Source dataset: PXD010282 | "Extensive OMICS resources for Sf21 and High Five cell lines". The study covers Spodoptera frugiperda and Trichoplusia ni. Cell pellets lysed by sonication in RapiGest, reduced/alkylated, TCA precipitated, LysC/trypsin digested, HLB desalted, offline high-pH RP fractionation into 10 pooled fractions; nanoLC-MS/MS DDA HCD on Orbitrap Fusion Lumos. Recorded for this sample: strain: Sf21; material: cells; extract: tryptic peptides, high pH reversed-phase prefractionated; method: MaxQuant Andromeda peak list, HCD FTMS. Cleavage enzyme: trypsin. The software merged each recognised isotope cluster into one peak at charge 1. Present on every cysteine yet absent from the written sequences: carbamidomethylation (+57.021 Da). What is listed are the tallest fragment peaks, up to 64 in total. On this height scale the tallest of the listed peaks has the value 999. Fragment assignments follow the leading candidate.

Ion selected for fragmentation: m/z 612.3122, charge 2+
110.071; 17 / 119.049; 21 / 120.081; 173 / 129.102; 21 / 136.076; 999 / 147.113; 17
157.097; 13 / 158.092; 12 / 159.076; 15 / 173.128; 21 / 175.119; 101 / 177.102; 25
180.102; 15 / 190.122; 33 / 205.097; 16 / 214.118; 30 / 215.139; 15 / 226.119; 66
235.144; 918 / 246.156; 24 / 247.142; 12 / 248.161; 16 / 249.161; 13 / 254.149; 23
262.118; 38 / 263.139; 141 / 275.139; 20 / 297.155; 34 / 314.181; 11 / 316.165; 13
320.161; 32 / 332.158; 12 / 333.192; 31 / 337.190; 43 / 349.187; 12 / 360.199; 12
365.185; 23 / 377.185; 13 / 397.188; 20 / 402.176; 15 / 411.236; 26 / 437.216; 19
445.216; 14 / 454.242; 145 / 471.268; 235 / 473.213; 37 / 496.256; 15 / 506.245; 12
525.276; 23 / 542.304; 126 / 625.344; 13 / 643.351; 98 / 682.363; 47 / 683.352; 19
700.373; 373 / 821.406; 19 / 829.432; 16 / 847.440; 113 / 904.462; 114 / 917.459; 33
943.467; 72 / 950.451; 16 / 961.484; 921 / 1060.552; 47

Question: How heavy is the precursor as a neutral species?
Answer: The neutral mass is 1222.610 Da, from (m/z − 1.00728) × 2.

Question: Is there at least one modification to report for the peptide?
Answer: No modification to report.

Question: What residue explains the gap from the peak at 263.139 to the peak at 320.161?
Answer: The separation is 57.022, consistent with glycine (G) at residue mass 57.021.

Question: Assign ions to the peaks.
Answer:
y1 +R: 175.119
y2 +A: 246.156
y4 +PQ: 471.268
y5 +A: 542.304
y6 +T: 643.351
y7 +G: 700.373
y8 +F: 847.440
y9 +G: 904.462
y10 +G: 961.484
y11 +V: 1060.552
b2 +YV: 263.139
b3 +G: 320.161
b4 +G: 377.185
y1-NH3: 158.092
y4-NH3: 454.242
y5-NH3: 525.276
y6-H2O: 625.344
y7-H2O: 682.363
y7-NH3: 683.352
y8-H2O: 829.432
y10-H2O: 943.467
a2: 235.144
a4: 349.187
VG-CO internal: 129.102
VG internal: 157.097
GT internal: 159.076
GF-CO internal: 177.102
GF internal: 205.097
VGG internal: 214.118
PQ internal: 226.119
GGF internal: 262.118
APQ internal: 297.155
imm F: 120.081
imm Y: 136.076

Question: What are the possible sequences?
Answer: YVGGFGTAPQAR
Confidence in the match: 99%
Other candidates: none

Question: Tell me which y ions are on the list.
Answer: y1, y2, y4, y5, y6, y7, y8, y9, y10 and y11.

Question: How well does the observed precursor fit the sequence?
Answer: The theoretical m/z is 612.3120, which gives an error of +0.3 ppm.

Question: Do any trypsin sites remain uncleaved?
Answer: There are none.

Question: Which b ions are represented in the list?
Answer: b2, b3 and b4.